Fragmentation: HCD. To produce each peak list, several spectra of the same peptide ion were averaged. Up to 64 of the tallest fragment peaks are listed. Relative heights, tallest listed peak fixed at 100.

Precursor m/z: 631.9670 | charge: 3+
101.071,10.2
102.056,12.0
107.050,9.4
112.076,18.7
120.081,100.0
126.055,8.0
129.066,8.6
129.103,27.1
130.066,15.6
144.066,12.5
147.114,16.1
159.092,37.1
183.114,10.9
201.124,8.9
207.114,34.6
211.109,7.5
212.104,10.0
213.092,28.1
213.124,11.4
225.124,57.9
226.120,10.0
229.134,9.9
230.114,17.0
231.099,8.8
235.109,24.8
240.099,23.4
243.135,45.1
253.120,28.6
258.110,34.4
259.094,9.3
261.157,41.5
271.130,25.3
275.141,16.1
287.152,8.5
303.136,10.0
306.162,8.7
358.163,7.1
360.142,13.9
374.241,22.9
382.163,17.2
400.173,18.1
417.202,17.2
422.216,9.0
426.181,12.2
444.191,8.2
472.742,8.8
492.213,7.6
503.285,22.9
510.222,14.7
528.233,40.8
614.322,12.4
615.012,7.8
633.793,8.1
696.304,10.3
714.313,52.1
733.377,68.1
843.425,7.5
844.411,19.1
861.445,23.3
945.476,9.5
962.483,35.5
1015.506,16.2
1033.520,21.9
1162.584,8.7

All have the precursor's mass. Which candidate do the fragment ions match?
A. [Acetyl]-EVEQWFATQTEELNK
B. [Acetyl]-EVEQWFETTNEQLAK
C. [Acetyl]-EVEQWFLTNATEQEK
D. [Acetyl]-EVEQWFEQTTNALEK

The answer is A.

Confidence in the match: very strong, 99%
Interpreted peaks: 101.071 [immonium Q], 102.056 [immonium E], 120.081 [immonium F], 129.103 [y_1-H2O], 144.066 [a_1], 147.114 [y_1], 159.092 [immonium W], 212.104 [int(TQ-H2O)], 213.092 [int(TE-H2O)], 230.114 [int(TQ)], 231.099 [int(TE)], 240.099 [int(EQ-H2O)], 243.135 [a_2], 253.120 [b_2-H2O], 258.110 [int(EQ)], 259.094 [int(EE)], 261.157 [y_2], 271.130 [b_2], 360.142 [int(TEE)], 374.241 [y_3], 382.163 [b_3-H2O], 400.173 [b_3], 422.216 [y_7-H2O^2], 426.181 [int(EQW-H2O)], 444.191 [int(EQW)], 472.742 [y_8-H2O^2], 503.285 [y_4], 510.222 [b_4-H2O], 528.233 [b_4], 614.322 [y_5-H2O], 696.304 [b_5-H2O], 714.313 [b_5], 733.377 [y_6], 843.425 [y_7-H2O], 844.411 [y_7-NH3], 962.483 [y_8], 1015.506 [y_9-H2O], 1033.520 [y_9], 1162.584 [y_10-H2O]